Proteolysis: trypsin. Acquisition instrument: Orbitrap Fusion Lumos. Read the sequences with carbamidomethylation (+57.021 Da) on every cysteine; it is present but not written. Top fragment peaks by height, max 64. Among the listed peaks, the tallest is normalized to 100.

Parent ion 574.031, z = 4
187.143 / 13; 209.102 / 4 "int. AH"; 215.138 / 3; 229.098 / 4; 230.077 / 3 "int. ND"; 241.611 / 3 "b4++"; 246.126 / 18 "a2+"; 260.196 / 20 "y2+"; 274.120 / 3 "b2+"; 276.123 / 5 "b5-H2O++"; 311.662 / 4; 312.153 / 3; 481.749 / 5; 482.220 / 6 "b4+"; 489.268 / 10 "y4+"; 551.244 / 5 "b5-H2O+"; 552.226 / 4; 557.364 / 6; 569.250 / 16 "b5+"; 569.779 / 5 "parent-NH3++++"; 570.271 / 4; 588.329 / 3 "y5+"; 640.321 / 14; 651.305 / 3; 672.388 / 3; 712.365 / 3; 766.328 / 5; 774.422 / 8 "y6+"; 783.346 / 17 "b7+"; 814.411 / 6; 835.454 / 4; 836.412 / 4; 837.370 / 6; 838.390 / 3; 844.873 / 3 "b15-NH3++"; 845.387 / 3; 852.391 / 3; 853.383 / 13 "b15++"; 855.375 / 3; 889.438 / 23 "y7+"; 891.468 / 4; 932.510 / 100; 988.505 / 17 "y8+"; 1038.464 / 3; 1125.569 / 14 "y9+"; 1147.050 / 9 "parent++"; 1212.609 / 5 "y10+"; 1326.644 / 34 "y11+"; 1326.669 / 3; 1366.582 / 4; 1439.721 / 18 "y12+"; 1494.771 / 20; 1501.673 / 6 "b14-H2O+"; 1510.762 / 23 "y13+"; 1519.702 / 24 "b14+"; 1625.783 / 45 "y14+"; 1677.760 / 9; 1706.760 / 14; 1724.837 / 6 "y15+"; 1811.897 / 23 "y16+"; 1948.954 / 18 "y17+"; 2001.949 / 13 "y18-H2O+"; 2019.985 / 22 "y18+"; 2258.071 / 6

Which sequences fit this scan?
CLAHSVDALNSHVDWVNDIK [99%]
Likely co-fragmented peptide: TLPYDPSLLK [z=2] - 215.138 = b2+ | 557.364 = y5+ | 672.388 = y6+ | 835.454 = y7+ | 932.510 = y8+